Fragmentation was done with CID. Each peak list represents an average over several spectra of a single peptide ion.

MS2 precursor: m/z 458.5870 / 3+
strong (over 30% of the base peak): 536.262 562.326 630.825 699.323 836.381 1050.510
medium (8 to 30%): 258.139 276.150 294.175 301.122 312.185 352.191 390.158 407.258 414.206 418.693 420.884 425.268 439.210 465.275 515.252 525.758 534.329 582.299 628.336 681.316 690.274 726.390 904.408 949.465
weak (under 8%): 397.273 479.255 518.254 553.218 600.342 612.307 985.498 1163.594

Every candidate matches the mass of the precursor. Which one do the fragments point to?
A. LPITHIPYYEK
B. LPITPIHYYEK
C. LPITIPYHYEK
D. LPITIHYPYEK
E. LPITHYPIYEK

D, namely LPITIHYPYEK.

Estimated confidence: confident
Annotation: y(2)-H2O+ = 258.139, y(2)+ = 276.150, int PIT-H2O = 294.175, int HY = 301.122, int PIT = 312.185, int TIH = 352.191, int PYE = 390.158, a(4)+ = 397.273, b(4)-H2O+ = 407.258, int IHY = 414.206, y(6)++ = 418.693, y(10)+++ = 420.884, b(4)+ = 425.268, y(3)+ = 439.210, int ITIH = 465.275, int TIHY = 515.252, y(4)-H2O+ = 518.254, y(8)++ = 525.758, y(4)+ = 536.262, int YPYE = 553.218, int PITIH = 562.326, y(9)++ = 582.299, y(10)++ = 630.825, y(5)-H2O+ = 681.316, y(5)+ = 699.323, y(6)+ = 836.381, y(7)+ = 949.465, y(8)+ = 1050.510, y(9)+ = 1163.594